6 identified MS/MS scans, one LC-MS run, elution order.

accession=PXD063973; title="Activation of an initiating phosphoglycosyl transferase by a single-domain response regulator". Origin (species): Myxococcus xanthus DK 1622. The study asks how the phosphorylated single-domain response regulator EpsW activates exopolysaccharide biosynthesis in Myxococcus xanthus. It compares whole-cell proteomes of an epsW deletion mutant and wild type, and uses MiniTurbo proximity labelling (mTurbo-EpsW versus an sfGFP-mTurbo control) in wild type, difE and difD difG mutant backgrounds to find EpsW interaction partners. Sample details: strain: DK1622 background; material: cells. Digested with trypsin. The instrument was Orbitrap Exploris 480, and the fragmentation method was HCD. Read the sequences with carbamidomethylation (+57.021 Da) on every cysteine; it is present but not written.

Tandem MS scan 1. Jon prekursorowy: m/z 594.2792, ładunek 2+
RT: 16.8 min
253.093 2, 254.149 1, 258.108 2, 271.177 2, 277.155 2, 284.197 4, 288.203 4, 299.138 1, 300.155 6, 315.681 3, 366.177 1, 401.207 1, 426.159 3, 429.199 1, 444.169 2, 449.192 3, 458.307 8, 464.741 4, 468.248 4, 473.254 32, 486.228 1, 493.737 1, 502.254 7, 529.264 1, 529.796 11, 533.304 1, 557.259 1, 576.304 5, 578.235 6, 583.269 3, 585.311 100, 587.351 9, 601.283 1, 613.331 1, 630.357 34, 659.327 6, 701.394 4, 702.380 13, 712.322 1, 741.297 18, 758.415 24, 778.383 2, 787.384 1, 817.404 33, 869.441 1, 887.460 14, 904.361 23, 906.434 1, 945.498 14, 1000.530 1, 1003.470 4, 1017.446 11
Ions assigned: 449.192: y3 +NCR, 578.235: y4 +E, 741.297: y5 +Y, 904.361: y6 +Y, 1017.446: y7 +I, 284.197: b3 +AVI, 444.169: y6-NH3++
First choice: AVIYYENCR (0.90)
Mass error: -0.2 ppm
Bonds covered: 5 of 8
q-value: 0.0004
Observed mass: 1186.544 Da
Order taken from the database: A1-V2, N7-R9
Looks chimeric with: ELKDDEGILR/2 at m/z 594.32, with 288.203: y2, 458.307: y4, 587.351: y5, 601.283: b5, 702.380: y6, 817.404: y7, 945.498: y8

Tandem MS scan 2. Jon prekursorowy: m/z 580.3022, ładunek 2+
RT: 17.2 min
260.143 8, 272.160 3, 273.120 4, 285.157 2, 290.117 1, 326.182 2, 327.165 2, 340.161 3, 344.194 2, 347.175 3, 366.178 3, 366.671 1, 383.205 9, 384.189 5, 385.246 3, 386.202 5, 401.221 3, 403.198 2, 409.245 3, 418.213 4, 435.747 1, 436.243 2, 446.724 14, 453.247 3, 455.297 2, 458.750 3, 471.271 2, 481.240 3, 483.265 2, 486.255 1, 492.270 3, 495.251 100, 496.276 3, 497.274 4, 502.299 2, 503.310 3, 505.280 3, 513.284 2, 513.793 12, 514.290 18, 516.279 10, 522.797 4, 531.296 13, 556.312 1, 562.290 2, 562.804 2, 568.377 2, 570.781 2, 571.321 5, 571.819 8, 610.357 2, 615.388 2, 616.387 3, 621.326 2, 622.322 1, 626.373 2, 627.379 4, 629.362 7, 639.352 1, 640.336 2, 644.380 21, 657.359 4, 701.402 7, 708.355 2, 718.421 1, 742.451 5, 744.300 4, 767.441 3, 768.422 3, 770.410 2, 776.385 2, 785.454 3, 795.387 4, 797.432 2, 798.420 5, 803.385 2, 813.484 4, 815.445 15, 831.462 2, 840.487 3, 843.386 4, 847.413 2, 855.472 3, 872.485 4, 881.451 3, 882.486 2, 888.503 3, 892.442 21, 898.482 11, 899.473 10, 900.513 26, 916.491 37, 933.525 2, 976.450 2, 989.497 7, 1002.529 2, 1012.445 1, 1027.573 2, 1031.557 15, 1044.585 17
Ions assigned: 409.245: y3 +YVK, 621.326: y5 +PD, 708.355: y6 +S, 795.387: y7 +S, 892.442: y8 +P, 446.724: y8++, 989.497: y9 +P, 495.251: y9++
First choice: GLPPSSPDYVK (0.99)
Mass error: -1.9 ppm
Bonds covered: 6 of 10
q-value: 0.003
Observed mass: 1158.590 Da
Order taken from the database: G1-L2, P7-D8, Y9-K11

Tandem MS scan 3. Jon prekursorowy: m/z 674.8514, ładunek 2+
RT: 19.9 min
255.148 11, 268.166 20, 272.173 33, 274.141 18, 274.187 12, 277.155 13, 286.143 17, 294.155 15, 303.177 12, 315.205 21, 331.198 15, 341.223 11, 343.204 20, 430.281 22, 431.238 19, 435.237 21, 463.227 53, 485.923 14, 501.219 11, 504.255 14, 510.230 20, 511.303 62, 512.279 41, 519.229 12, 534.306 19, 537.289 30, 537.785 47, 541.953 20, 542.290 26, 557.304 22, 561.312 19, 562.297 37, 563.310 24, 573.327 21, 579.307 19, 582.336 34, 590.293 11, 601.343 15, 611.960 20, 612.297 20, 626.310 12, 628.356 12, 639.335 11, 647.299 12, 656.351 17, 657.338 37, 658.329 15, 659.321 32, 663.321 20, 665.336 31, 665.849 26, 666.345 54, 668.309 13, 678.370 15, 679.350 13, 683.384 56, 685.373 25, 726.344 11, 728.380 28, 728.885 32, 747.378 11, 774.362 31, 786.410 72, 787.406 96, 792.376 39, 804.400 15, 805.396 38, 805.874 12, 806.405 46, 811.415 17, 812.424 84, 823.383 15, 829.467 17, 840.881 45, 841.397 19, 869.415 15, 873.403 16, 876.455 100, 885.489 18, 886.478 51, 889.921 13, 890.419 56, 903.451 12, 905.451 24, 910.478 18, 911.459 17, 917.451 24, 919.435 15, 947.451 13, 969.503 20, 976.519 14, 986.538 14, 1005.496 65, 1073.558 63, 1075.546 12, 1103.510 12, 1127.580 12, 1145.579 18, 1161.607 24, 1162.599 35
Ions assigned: 430.281: y4, 787.406: y7 +NQD, 886.478: y8 +V, 512.279: y9++ +H, 463.227: b4, 562.297: b5 +V, 804.400: b7 +NQ, 919.435: b8 +D, 658.329: b6-H2O, 659.321: b6-NH3, 435.237: a4, 534.306: a5, 665.849: precursor-H2O++, 666.345: precursor-NH3++
First choice: (-17.03)-QLTHVNQDALAR (0.90)
Mass error: -0.9 ppm
Bonds covered: 5 of 11
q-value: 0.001
Observed mass: 1347.688 Da
Order taken from the database: Q1-T3, N6-Q7, A9-R12

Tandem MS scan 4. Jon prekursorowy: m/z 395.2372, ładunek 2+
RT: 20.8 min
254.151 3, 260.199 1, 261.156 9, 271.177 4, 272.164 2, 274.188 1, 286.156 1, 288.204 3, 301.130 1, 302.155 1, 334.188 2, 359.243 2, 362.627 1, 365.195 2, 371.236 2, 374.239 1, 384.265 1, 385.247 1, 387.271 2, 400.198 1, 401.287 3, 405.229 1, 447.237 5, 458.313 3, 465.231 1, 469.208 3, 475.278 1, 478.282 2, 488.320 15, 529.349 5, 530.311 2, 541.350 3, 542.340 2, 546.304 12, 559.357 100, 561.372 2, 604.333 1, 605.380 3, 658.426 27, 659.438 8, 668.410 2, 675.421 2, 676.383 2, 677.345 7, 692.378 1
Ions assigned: 288.204: y2 +IR, 401.287: y3 +L, 488.320: y4 +S, 559.357: y5 +A, 658.426: y6 +V, 302.155: b3 +MVA, 271.177: y2-NH3, 384.265: y3-NH3, 541.350: y5-H2O, 254.151: internal-ASL-H2O, 272.164: internal-ASL, 385.247: internal-ASLI
First choice: MVASLIR (0.99)
Mass error: +2.5 ppm
Bonds covered: 5 of 6
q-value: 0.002
Observed mass: 788.460 Da
Order taken from the database: I6-R7

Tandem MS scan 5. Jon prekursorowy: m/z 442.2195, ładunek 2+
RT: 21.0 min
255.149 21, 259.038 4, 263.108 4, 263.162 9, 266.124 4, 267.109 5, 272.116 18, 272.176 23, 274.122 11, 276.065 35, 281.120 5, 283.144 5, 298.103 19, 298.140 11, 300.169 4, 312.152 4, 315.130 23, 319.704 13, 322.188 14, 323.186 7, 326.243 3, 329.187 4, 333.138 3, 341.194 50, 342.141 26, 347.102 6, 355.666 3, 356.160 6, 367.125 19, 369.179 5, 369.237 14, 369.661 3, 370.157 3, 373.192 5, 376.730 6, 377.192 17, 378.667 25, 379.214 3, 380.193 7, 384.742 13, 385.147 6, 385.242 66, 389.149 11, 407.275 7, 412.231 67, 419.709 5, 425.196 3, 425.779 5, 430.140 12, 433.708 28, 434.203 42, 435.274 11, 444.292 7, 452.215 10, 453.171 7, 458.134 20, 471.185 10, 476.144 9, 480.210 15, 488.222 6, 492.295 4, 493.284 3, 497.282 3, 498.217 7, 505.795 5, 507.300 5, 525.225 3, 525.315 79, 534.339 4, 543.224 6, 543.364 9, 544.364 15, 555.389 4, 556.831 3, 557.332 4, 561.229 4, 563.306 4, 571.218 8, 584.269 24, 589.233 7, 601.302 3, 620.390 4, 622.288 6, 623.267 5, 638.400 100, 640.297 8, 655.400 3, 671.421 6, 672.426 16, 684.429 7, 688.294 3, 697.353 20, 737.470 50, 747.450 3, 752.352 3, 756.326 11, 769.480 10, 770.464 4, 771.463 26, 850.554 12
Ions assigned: 342.141: y3 +HGE, 471.185: y4 +E, 584.269: y5 +I, 697.353: y6 +L, 300.169: b2 +WL, 453.171: y4-H2O, 272.176: a2, 433.708: precursor-NH3++
First choice: WLIEHGE (0.90)
Mass error: +1.0 ppm
Bonds covered: 4 of 6
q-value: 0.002
Observed mass: 882.424 Da
Order taken from the database: H5-E7
Looks chimeric with: EADCIVLIAHGK/3 at m/z 442.57, with 341.194: y3, 412.231: y4, 476.144: b4, 525.315: y5, 589.233: b5, 638.400: y6, 688.294: b6, 737.470: y7, 850.554: y8

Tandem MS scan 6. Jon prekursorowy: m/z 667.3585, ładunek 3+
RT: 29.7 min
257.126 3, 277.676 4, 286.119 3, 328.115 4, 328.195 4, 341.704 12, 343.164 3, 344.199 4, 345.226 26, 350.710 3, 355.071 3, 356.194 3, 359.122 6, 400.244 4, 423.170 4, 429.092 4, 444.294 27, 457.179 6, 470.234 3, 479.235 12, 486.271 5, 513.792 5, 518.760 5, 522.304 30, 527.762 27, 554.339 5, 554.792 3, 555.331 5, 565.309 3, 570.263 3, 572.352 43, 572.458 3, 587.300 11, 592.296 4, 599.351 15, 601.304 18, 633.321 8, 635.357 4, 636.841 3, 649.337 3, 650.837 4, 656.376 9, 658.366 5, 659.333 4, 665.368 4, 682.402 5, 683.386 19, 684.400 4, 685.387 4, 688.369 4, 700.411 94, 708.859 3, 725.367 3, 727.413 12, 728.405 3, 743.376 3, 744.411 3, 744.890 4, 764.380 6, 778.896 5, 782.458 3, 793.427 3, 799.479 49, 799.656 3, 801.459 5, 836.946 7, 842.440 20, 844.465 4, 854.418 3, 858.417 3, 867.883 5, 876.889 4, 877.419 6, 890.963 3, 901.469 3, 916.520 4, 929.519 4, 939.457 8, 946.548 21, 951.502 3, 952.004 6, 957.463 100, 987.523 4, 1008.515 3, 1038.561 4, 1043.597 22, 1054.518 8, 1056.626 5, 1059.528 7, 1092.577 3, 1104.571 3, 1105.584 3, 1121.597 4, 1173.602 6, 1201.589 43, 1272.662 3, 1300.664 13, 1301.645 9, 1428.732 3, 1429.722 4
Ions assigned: 345.226: y3 +LGR, 444.294: y4 +V, 572.352: y5 +Q, 700.411: y6 +Q, 350.710: y6++, 799.479: y7 +V, 400.244: y7++, 946.548: y8 +F, 1043.597: y9 +P, 522.304: y9++, 486.271: b4, 599.351: b5 +L, 656.376: b6 +G, 727.413: b7 +A, 842.440: b8 +D, 957.463: b9 +D, 479.235: b9++, 1054.518: b10 +P, 527.762: b10++, 1201.589: b11 +F, 601.304: b11++, 1300.664: b12 +V, 650.837: b12++, 1428.732: b13 +Q, 778.896: b14++ +Q, 328.195: y3-NH3, 555.331: y5-NH3, 683.386: y6-NH3, 782.458: y7-NH3, 929.519: y8-NH3, 513.792: y9-NH3++, 939.457: b9-H2O, 470.234: b9-H2O++, 518.760: b10-H2O++, 592.296: b11-H2O++, 1272.662: a12, 257.126: internal-QQ, 328.115: internal-DDP, 344.199: internal-PFV, 356.194: internal-VQQ, 359.122: internal-GADD
First choice: VRETLGADDPFVQQVLGR (0.99)
Mass error: +2.5 ppm
Bonds covered: 12 of 17
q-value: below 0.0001
Observed mass: 1999.054 Da
Order taken from the database: V1-T4, L16-R18